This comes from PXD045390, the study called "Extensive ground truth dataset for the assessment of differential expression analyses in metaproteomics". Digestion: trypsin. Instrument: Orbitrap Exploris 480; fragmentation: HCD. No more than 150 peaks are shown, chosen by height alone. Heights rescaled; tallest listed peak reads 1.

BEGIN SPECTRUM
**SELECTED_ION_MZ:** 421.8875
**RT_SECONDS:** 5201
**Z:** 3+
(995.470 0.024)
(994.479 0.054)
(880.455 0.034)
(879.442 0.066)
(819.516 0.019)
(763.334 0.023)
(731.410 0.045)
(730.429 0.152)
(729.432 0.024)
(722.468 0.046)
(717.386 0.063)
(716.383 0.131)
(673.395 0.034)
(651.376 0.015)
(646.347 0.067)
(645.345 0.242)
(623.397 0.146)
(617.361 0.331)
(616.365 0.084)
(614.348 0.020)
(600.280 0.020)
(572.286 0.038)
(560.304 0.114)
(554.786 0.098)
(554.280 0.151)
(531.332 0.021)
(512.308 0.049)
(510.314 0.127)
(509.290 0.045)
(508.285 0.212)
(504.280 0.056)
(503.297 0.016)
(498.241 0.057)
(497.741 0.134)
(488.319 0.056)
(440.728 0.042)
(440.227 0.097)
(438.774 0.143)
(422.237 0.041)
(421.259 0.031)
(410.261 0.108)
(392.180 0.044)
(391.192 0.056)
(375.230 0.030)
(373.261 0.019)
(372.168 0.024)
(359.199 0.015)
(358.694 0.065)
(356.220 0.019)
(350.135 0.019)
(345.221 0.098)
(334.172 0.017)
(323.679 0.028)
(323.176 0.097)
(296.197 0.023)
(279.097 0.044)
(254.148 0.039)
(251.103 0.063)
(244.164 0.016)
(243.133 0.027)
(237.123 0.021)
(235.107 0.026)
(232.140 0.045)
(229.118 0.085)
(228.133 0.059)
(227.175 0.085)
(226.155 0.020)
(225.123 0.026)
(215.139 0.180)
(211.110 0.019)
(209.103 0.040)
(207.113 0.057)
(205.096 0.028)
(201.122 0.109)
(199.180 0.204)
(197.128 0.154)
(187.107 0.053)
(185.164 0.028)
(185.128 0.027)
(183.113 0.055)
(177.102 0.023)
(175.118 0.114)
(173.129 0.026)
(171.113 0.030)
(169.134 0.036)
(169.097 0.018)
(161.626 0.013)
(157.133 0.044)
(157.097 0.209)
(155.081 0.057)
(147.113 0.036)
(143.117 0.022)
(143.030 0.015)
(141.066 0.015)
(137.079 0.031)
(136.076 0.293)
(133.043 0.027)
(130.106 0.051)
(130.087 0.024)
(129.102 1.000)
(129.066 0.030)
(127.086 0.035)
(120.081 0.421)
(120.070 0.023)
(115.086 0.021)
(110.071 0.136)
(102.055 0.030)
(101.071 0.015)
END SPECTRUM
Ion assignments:
175.118 y1
232.140 y2
345.221 y3
508.285 y4
645.345 y5
323.176 y5^2
716.383 y6
358.694 y6^2
879.442 y7
440.227 y7^2
994.479 y8
497.741 y8^2
554.280 y9^2
157.097 b2
129.102 a2
143.117 LG-CO internal
171.113 LG internal
201.122 LD-CO internal
207.113 YA-CO internal
209.103 AH internal
229.118 LD internal
235.107 YA internal
251.103 DY-CO internal
279.097 DY internal
350.135 DYA internal
372.168 YAH internal
392.180 LDY internal
110.071 imm H
136.076 imm Y
130.106 a2 13C
137.079 imm Y 13C
323.679 y5^2 13C
359.199 y6^2 13C
440.728 y7^2 13C
498.241 y8^2 13C
509.290 y4 13C
554.786 y9^2 13C
646.347 y5 13C
717.386 y6 13C
Rank 1: GVLDYAHYLGR
Match probability: 99%
Calculated monoisotopic mass: 1262.6408 Da | Backbone bonds with an ion: 9 of 10 | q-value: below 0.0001 | Precursor neutral mass: 1262.641 Da | Residues whose order the peaks leave open: G1-V2
Further peaks fit a co-eluting peptide: EIFGPVLHVVR (3+, m/z 422.58): b2 243.133, y4 510.314, y5 623.397, y6 722.468, y7 819.516